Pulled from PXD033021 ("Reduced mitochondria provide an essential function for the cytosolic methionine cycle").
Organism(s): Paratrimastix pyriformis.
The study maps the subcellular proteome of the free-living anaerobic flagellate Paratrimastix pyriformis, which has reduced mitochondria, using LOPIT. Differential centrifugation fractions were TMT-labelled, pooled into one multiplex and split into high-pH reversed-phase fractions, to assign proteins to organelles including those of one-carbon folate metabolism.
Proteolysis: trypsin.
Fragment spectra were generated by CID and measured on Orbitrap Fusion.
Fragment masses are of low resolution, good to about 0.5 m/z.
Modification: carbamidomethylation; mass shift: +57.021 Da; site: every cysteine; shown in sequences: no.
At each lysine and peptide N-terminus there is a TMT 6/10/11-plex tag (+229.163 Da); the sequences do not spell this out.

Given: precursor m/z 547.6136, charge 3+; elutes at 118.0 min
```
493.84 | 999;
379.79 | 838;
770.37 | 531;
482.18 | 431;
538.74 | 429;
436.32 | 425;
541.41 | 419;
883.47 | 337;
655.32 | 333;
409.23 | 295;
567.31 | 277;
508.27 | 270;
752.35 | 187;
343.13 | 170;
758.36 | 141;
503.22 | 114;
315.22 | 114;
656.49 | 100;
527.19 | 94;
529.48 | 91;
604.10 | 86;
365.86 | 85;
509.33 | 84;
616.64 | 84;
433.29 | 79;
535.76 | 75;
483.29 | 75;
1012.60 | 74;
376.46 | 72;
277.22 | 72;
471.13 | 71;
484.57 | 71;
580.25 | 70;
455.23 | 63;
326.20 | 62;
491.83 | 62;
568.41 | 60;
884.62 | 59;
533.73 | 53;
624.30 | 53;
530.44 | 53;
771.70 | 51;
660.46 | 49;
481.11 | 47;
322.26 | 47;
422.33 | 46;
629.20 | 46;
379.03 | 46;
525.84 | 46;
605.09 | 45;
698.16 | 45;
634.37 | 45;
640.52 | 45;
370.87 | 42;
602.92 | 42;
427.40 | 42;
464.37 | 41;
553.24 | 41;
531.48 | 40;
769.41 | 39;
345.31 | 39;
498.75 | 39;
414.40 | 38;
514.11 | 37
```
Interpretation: DHFELDFVSFR
Chance of being right: 99%
Molecular formula: C74[13C]4H110N17[15N]O21
Explained intensity: 65%
Bond coverage: 9 of 10
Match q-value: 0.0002
Protein match: Cilia- and flagella-associated protein 61 (PAPYR_197, A0ABQ8UVQ4)
Protein positions: 522-532
Organism: Paratrimastix pyriformis
Neutral mass: 1639.819 Da
Order not shown by the fragments: F10-R11
Annotated peaks:
  493.84 b6++
  379.79 b4++
  770.37 y6
  482.18 b2
  436.32 b5++
  883.47 y7
  655.32 y5
  409.23 y3
  567.31 b7++
  508.27 y4
  752.35 y6-H2O
  758.36 b4
  315.22 b3++
  656.49 y5 isotope
  509.33 y4 isotope
  616.64 b8++
  483.29 b2 isotope
  1012.60 y8
  580.25 y9++
  884.62 y7 isotope
  660.46 b9++
  322.26 y2
  345.31 b1